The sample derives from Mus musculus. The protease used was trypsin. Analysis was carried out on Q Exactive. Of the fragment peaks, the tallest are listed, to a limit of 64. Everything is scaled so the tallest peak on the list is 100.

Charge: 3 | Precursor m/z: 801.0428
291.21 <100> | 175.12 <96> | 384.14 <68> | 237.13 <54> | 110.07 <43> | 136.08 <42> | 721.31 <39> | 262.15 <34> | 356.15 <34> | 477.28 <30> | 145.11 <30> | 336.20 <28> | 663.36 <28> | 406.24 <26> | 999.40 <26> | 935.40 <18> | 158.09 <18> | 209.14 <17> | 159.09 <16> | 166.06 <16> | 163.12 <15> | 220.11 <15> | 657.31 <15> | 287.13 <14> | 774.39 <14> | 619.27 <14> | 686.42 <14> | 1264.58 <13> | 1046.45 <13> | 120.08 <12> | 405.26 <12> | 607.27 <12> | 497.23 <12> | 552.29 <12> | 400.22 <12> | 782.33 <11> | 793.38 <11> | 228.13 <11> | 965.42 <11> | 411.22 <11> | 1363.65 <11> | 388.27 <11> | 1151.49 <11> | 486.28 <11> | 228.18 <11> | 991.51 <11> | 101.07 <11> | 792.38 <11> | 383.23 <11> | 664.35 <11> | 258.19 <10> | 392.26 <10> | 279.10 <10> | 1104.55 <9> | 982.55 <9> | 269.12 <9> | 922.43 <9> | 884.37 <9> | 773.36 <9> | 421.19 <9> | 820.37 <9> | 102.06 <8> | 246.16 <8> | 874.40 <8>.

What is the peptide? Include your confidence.
[iTRAQ4plex]-M[Oxidation]EWNYDAQVNAQQWADK[iTRAQ4plex] (0.99)

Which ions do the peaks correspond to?
101.07 -> imm(Q), 102.06 -> imm(E), 136.08 -> imm(Y), 145.11 -> whole tag, 159.09 -> imm(W), 291.21 -> y1, 406.24 -> y2, 421.19 -> b2, 477.28 -> y3, 607.27 -> b3, 657.31 -> b4-CH4SO, 663.36 -> y4, 721.31 -> b4, 774.39 -> y5-NH3, 820.37 -> b5-CH4SO, 884.37 -> b5, 935.40 -> b6-CH4SO, 999.40 -> b6, 1104.55 -> y8

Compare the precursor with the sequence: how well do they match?
The calculated value is m/z 801.0422, and the resulting error is +0.7 ppm.

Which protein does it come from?
Cysteine-rich secretory protein 1 (Crisp1, Q03401), residues 63 to 79.

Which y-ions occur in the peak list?
y1, y2, y3, y4 and y8.